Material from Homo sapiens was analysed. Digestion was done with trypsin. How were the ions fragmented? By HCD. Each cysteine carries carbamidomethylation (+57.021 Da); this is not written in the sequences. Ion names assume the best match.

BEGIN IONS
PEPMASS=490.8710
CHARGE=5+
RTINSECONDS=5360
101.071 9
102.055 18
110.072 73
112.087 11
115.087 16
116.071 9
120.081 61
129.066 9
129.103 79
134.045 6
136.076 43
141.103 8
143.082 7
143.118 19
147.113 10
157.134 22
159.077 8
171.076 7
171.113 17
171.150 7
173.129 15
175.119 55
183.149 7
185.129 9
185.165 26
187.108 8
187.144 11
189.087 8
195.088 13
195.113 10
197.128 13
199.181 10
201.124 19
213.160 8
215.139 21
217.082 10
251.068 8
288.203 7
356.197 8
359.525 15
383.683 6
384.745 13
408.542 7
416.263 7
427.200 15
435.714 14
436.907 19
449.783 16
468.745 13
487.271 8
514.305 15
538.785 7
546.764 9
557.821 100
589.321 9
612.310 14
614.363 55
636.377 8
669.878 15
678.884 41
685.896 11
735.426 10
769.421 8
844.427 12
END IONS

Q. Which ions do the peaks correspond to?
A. 101.07 [immonium Q] | 102.06 [immonium E] | 110.07 [immonium H] | 112.09 [immonium R-NH3] | 175.12 [y1] | 195.09 [b2] | 383.68 [b7 2+] | 408.54 [b11 3+] | 416.26 [y3] | 427.20 [b8 2+] | 449.78 [y7 2+] | 487.27 [precursor-H2O 5+] | 514.31 [y8 2+] | 538.79 [b10-H2O 2+] | 557.82 [y9 2+] | 612.31 [b11 2+] | 614.36 [y10 2+] | 669.88 [y11-H2O 2+] | 678.88 [y11 2+] | 735.43 [y12 2+]

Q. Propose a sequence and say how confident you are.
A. HGDSVRNSKIEISELNRVIQR
Assignment confidence: firm, 99%

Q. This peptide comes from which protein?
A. Keratin, type II cytoskeletal 1 (KRT1, P04264), residues 387 to 407.

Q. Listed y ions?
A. y1, y3, y7, y8, y9, y10, y11 and y12.

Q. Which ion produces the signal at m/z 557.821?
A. The ion y9 2+ gives the peak at m/z 557.821; it corresponds to the last 9 residues (SELNRVIQR), charge 2+.

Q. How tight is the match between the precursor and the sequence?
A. With a calculated m/z of 490.8703, the error comes to +1.5 ppm.